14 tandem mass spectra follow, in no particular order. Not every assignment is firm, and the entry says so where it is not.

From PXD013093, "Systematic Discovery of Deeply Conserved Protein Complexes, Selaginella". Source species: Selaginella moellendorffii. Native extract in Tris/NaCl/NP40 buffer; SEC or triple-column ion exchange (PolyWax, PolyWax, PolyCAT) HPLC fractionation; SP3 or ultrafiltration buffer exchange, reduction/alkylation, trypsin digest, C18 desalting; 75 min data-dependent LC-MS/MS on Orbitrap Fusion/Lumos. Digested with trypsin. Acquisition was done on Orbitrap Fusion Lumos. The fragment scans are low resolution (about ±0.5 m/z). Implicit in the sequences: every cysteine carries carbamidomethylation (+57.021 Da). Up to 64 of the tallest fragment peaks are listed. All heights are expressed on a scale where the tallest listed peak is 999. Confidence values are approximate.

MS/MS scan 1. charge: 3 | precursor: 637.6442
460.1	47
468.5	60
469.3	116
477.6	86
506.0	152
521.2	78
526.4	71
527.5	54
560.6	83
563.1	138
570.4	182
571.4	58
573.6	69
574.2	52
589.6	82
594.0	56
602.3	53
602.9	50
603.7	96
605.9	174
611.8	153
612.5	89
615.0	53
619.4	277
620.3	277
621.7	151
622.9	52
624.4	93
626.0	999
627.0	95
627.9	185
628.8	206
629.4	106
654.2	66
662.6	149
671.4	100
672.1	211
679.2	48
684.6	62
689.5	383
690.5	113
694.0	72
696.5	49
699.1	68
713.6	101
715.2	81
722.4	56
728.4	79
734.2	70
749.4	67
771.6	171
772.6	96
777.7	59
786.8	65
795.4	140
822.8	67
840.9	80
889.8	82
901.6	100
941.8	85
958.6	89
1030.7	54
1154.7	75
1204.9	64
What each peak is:
469.3 y3 +FFR
570.4 y4 +T
477.6 y8(2+)
506.0 y9(2+) +G
611.8 y11(2+) +PD
526.4 b4
689.5 b5 +Y
901.6 b7 +PD
958.6 b8 +G
795.4 b14(2+)
624.4 y5-NH3
662.6 b12-H2O(2+)
671.4 b12(2+) or b5-H2O
571.4 y4 iso1
690.5 b5 iso1
Putative peptide: HLFQYPDGPSQATFFR
Chance of being right: 99%
Modified residues: none
Order not shown by the fragments: H1-Q4, P6-D7, P9-A12, F15-R16

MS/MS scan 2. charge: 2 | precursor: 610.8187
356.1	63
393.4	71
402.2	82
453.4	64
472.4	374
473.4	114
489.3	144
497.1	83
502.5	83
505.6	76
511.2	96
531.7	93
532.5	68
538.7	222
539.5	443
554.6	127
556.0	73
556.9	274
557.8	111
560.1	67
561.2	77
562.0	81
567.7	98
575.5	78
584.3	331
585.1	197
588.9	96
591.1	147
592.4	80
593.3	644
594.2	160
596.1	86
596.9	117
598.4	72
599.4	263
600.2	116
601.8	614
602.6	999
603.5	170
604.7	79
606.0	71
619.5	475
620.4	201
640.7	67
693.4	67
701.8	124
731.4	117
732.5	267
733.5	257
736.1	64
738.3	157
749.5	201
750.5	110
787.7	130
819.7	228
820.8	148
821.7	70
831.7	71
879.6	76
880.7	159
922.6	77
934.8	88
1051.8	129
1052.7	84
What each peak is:
472.4 y4
619.5 y5 +F
732.5 y6 +I
819.7 y7 +S
402.2 b5
489.3 b6 +S
749.5 b8 +IF
584.3 b7-H2O
731.4 b8-H2O
601.8 p-H2O(2+)
473.4 y4 iso1
620.4 y5 iso1
750.5 b8 iso1
820.8 y7 iso1
Putative peptide: DASGASIFPSLR
Chance of being right: 90%
Modified residues: none
Order not shown by the fragments: D1-A5, P9-R12

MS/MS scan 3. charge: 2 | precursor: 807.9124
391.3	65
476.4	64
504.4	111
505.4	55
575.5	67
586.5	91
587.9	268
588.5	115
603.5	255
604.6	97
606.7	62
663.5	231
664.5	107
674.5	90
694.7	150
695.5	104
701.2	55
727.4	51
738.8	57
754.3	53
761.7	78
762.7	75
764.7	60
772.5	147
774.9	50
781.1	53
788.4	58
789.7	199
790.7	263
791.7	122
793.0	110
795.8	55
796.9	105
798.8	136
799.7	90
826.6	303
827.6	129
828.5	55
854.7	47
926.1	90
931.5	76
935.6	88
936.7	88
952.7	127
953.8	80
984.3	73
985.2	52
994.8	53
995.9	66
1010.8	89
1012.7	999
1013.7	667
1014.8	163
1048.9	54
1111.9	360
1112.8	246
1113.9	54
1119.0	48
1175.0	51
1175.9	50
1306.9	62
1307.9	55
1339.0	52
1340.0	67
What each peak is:
663.5 y7
826.6 y8 +Y
1012.7 y9 +W
1111.9 y10 +V
391.3 b3 +FEN
504.4 b4 +L
603.5 b5 +V
789.7 b6 +W
952.7 b7 +Y
588.5 y6-H2O
994.8 y9-H2O
586.5 b5-NH3
772.5 b6-NH3
935.6 b7-NH3
1306.9 b11-H2O
476.4 a4
575.5 a5
604.6 b5 iso1
664.5 y7 iso1
827.6 y8 iso1
953.8 b7 iso1
1013.7 y9 iso1
1112.8 y10 iso1
Putative peptide: FENLVWYGTTISGK
Chance of being right: 99%
Modified residues: none
Order not shown by the fragments: F1-N3, G8-K14

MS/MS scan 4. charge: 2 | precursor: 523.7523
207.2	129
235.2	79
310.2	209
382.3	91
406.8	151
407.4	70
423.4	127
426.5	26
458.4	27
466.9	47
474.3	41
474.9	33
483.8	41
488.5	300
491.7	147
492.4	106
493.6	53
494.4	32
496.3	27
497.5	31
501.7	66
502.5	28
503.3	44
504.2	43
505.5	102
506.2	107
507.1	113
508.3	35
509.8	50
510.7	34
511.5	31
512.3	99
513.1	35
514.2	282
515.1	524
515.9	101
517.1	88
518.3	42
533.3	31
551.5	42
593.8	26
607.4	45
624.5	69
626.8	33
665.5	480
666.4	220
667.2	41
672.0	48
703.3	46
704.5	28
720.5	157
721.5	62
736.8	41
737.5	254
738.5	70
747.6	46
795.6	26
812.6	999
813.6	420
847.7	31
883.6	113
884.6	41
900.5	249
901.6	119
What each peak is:
310.2 y2 +YK
423.4 y3 +I
551.5 y4 +Q
665.5 y5 +N
812.6 y6 +M[Oxidation]
406.8 y6(2+)
488.5 y7(2+) +Y
235.2 b2 +AY
382.3 b3 +M[Oxidation]
496.3 b4 +N
624.5 b5 +Q
737.5 b6 +I
900.5 b7 +Y
607.4 b5-NH3
720.5 b6-NH3
207.2 a2
515.1 p-H2O(2+)
666.4 y5 iso1
721.5 b6-NH3 iso1
738.5 b6 iso1
813.6 y6 iso1
901.6 b7 iso1
Putative peptide: AYM[Oxidation]NQIYK
Chance of being right: 99%
Modified residues: oxidation on M3
Order not shown by the fragments: none

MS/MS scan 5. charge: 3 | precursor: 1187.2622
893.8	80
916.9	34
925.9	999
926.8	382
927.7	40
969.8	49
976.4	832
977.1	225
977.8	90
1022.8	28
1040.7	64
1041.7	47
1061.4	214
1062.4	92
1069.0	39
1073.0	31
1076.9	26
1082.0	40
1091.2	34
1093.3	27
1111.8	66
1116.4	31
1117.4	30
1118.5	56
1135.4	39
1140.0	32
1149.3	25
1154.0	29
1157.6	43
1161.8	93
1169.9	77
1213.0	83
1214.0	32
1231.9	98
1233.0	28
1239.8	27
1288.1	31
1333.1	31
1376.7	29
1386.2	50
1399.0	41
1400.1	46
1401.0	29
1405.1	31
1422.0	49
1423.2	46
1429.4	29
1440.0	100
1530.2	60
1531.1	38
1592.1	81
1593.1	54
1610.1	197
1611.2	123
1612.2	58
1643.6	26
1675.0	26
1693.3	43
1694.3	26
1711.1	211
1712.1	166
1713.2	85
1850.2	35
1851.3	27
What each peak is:
1040.7 y9
1111.8 y10 +A
1213.0 y11 +T
1399.0 y13 +SV
1850.2 y18
925.9 y18(2+)
976.4 y19(2+) +T
1061.4 y21(2+) +GI
1530.2 y30(2+)
1076.9 b11
1239.8 b12 +Y
1440.0 b14 +SI
1610.1 b16 +GI
1711.1 b17 +T
1022.8 y9-H2O
1422.0 b14-H2O
1592.1 b16-H2O
1041.7 y9 iso1
1214.0 y11 iso1
1400.1 y13 iso1
1423.2 b14-H2O iso1
1593.1 b16-H2O iso1
1611.2 b16 iso1
1712.1 b17 iso1
1851.3 y18 iso1
Putative peptide: TLTSVSDSPSTYSIGITPPSGISVTANPTSLM[Oxidation]FSK
Chance of being right: 90%
Modified residues: oxidation on M32
Order not shown by the fragments: T1-V5, S6-T11, S13-I14, G15-I16, P18-I22, S23-V24, N27-K35

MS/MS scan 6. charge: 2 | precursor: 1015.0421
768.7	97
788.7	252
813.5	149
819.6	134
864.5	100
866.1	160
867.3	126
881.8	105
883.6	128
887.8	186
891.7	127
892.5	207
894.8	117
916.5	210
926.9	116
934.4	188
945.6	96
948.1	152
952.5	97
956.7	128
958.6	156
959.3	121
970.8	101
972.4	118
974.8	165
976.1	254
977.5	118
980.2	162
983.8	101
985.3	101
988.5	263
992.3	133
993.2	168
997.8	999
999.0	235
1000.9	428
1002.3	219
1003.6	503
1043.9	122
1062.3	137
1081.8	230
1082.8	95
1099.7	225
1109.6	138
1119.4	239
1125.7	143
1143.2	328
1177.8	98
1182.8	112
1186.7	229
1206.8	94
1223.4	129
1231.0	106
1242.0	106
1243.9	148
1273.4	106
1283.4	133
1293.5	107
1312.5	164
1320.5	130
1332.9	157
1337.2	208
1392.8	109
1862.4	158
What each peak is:
788.7 y7
887.8 y8 +V
1000.9 y9 +L
1186.7 y11 +AD
1242.0 b12
983.8 y9-NH3
Putative peptide: APPSTFLEADLVLWTVGGR
Chance of being right: 60%
Other possibilities: other (prob. 40%)

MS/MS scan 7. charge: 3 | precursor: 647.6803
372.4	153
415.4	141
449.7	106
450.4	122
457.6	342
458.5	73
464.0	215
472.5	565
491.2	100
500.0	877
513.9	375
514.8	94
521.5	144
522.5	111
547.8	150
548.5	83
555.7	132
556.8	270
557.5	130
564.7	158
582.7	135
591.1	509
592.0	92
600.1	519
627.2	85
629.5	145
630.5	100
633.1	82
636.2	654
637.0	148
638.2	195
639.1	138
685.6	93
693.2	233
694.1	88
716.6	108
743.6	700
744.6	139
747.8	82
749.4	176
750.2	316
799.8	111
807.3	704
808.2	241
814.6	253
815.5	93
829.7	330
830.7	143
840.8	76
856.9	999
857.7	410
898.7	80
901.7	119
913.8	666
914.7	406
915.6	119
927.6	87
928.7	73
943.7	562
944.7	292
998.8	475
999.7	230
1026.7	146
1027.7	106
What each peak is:
743.6 y7
372.4 y7(2+)
814.6 y8 +A
901.7 y9 +S
998.8 y10 +P
500.0 y10(2+)
716.6 b5
829.7 b6 +L
415.4 b6(2+)
943.7 b7 +N
472.5 b7(2+)
564.7 b9(2+) +PS
600.1 b10(2+) +A
840.8 b15(2+)
629.5 y6-NH3
744.6 y7 iso1
815.5 y8 iso1
830.7 b6 iso1
944.7 b7 iso1
999.7 y10 iso1
Putative peptide: WRPYLLNPSAPVEGVDK
Chance of being right: 99%
Modified residues: none
Order not shown by the fragments: W1-L5, P11-V15, D16-K17

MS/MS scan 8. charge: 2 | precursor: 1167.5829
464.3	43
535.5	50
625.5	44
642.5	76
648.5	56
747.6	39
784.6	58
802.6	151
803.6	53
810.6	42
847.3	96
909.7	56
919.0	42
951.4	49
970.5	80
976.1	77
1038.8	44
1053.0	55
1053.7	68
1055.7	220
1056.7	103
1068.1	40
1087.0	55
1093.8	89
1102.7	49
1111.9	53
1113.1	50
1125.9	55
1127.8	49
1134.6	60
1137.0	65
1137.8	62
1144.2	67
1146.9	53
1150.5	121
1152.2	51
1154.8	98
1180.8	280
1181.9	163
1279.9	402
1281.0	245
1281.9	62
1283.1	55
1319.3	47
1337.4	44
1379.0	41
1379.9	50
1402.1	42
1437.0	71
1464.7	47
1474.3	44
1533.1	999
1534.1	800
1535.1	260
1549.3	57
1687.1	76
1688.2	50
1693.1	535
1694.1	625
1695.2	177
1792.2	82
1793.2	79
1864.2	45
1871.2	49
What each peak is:
535.5 y5
648.5 y6 +L
747.6 y7 +V
1093.8 y10 +CAD
1180.8 y11 +S
1279.9 y12 +V
1379.0 y13 +V
1533.1 y15 +PG
1693.1 y16 +C
847.3 y16(2+)
1792.2 y17 +V
642.5 b6
802.6 b7 +C
1055.7 b10 +PGV
1154.8 b11 +V
1687.1 b16
1871.2 b18 +LA
625.5 b6-NH3
784.6 b7-H2O
1038.8 b10-NH3
803.6 b7 iso1
1056.7 b10 iso1
1181.9 y11 iso1
1281.0 y12 iso1
1534.1 y15 iso1
1688.2 b16 iso1
1694.1 y16 iso1
1793.2 y17 iso1
Putative peptide: TQLEAVCPGVVSCADVLAFAAR
Chance of being right: 99%
Modified residues: only the fixed ones
Order not shown by the fragments: T1-A5, P8-G9, C13-D15, F19-R22

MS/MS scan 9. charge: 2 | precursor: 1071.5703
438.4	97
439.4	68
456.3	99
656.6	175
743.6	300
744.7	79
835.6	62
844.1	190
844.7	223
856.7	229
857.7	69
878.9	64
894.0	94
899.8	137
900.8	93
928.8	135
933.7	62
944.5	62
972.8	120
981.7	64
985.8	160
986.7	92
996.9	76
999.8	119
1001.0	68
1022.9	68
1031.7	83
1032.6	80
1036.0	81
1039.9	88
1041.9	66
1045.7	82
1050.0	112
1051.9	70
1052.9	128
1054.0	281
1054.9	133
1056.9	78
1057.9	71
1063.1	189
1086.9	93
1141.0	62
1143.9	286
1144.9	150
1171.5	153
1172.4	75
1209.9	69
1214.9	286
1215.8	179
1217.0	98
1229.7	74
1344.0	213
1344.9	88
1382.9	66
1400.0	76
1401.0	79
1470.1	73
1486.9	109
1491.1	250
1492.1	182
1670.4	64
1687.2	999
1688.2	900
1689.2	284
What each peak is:
656.6 y6
743.6 y7 +S
856.7 y8 +L
985.8 y9 +E
1086.9 y10 +T
1143.9 y11 +G
1214.9 y12 +A
1344.0 y13 +E
1491.1 y14 +F
1687.2 y16 +PV
844.1 y16(2+)
456.3 b4
928.8 b8
999.8 b9 +A
1056.9 b10 +G
1400.0 b13 +TEL
1486.9 b14 +S
438.4 b4-H2O
981.7 b9-H2O
1141.0 b11-NH3
1382.9 b13-NH3
1470.1 b14-NH3
744.7 y7 iso1
857.7 y8 iso1
986.7 y9 iso1
1001.0 b9 iso1
1144.9 y11 iso1
1215.8 y12 iso1
1344.9 y13 iso1
1401.0 b13 iso1
1492.1 y14 iso1
1688.2 y16 iso1
Putative peptide: QVEVPVFEAGTELSPVEIAK
Chance of being right: 99%
Modified residues: none
Order not shown by the fragments: Q1-V4, P5-V6, P15-K20

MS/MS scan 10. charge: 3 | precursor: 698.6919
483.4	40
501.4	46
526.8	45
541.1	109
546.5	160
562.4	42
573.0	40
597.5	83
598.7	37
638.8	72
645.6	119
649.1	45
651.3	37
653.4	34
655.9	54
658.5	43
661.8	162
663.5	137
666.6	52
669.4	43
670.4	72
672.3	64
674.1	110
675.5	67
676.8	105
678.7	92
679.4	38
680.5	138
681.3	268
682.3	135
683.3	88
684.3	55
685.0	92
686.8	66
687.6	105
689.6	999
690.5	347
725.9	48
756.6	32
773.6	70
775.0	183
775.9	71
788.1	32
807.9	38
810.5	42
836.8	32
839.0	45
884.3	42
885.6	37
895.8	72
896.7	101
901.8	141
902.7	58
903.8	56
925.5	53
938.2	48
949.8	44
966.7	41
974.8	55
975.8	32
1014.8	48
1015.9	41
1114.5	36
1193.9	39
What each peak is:
546.5 y5
645.6 y6 +V
773.6 y7 +Q
901.8 y8 +Q
1014.8 y9 +L
541.1 b11(2+)
1193.9 b12 +L
597.5 b12(2+)
661.8 b13(2+) +Q
775.0 b15(2+) +QV
902.7 y8 iso1
Putative peptide: AGEAKDHTGNVLQQVGDQVK
Chance of being right: 90%
Modified residues: none
Order not shown by the fragments: A1-V11, G16-K20

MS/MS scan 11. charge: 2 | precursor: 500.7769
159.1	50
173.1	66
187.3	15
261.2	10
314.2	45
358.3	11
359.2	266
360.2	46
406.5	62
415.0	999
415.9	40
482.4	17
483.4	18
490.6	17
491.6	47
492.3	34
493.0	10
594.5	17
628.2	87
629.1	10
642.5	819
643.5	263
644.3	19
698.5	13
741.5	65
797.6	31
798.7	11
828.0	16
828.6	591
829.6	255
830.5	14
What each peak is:
642.5 y6
828.6 y7 +W
415.0 y7(2+)
173.1 b2 +TA
359.2 b3 +W
797.6 b7
159.1 Imm-W
360.2 b3 iso1
643.5 y6 iso1
798.7 b7 iso1
829.6 y7 iso1
Putative peptide: TAWPELVGK
Chance of being right: 99%
Modified residues: none
Order not shown by the fragments: T1-A2, P4-V7, G8-K9

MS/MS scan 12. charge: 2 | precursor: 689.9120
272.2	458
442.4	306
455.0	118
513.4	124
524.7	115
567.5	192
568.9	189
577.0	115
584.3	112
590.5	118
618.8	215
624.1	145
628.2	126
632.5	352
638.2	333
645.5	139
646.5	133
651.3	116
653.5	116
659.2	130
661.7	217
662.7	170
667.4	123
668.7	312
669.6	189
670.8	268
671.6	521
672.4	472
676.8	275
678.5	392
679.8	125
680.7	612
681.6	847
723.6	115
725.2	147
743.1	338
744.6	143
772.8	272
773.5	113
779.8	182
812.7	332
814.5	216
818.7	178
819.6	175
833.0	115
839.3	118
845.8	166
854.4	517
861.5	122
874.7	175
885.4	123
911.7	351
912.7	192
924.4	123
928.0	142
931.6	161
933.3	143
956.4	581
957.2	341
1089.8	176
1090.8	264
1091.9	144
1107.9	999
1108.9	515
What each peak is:
272.2 y2 +PR
442.4 y4 +GI
513.4 y5 +A
812.7 y8 +NNA
911.7 y9 +V
577.0 y11(2+) +QL
567.5 b5
1107.9 b11
1089.8 b11-H2O
1090.8 b11-NH3
680.7 p-H2O(2+)
912.7 y9 iso1
1091.9 b11-NH3 iso1
1108.9 b11 iso1
Putative peptide: IIQLVNNAAGIPR
Chance of being right: 99%
Modified residues: none
Order not shown by the fragments: Q3-L4, N6-A8, G10-I11, P12-R13

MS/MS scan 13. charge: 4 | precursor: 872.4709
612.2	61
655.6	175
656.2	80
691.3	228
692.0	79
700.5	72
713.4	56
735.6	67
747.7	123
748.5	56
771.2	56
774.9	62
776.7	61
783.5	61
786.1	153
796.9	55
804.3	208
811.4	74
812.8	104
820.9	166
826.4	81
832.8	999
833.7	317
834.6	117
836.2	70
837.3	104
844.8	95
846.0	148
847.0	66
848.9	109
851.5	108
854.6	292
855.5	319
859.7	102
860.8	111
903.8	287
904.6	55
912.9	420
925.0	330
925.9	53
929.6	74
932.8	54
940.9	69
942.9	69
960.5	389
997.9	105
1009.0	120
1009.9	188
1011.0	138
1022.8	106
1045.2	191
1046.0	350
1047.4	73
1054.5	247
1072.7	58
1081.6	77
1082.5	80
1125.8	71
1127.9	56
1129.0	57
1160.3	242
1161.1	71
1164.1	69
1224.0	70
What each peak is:
747.7 y15(2+)
832.8 y17(2+) +GL
925.0 y19(2+) +LA
960.5 y20(2+) +A
1009.9 y21(2+) +V
912.9 b18(2+)
997.9 b20(2+) +GL
1054.5 b21(2+) +L
655.6 y13(2+) or b12-H2O(2+)
1045.2 y22(2+) or b21-H2O(2+)
Putative peptide: SHLVFNDDIQGTAAVALAGLLASLPLTGGTLADHK
Chance of being right: 90%
Modified residues: none
Order not shown by the fragments: S1-A14, L17-A18, G19-L20, A22-K35

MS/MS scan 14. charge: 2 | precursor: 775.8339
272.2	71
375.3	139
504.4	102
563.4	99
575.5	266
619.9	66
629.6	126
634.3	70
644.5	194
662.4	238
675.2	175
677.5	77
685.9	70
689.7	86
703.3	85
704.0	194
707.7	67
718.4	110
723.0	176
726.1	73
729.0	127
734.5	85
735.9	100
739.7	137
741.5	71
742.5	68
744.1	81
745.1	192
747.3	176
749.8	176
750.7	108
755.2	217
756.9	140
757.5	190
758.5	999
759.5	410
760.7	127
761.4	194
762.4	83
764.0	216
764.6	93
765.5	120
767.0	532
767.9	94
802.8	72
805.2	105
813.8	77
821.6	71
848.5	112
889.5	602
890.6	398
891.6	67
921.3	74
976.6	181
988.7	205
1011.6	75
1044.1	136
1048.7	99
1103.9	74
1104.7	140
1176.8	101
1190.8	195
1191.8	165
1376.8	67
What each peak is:
375.3 y3 +AER
504.4 y4 +E
575.5 y5 +A
889.5 y8 +DAQ
988.7 y9 +V
1190.8 y11 +SD
675.2 y13(2+) +SA
563.4 b6
662.4 b7 +V
848.5 b9 +DA
976.6 b10 +Q
1176.8 b12 +AE
1376.8 b14 +AE
757.5 y7-NH3
272.2 b3-H2O
644.5 b7-H2O
767.0 p-H2O(2+)
890.6 y8 iso1
1191.8 y11 iso1
Putative peptide: SDSASDVDAQAEAER
Chance of being right: 99%
Modified residues: none
Order not shown by the fragments: S1-D2, S3-A4, S5-D6, D8-A9, A13-E14